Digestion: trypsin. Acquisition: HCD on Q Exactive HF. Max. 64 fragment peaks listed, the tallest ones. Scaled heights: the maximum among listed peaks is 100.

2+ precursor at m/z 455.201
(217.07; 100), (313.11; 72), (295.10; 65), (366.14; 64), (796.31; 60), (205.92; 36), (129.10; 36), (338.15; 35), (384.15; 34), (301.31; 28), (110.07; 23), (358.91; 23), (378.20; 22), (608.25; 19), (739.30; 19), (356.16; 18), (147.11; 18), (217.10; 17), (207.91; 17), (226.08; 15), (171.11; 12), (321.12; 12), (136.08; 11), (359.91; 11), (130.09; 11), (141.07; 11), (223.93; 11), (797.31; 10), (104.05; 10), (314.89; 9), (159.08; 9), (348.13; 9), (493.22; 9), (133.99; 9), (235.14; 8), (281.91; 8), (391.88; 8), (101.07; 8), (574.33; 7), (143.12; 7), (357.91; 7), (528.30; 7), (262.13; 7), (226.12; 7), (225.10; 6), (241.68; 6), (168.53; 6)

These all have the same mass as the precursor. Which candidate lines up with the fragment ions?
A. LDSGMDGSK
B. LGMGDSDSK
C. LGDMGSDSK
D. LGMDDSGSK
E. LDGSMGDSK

The answer is LGMDDSGSK, option D.

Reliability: 99%
Annotated peaks: {"imm M": 104.05, "y1-H2O+": 129.10, "y1-NH3+": 130.09, "a2+": 143.12, "y1+": 147.11, "b2+": 171.11, "y4+": 378.20, "y5+": 493.22, "y6+": 608.25, "y7+": 739.30, "y8+": 796.31}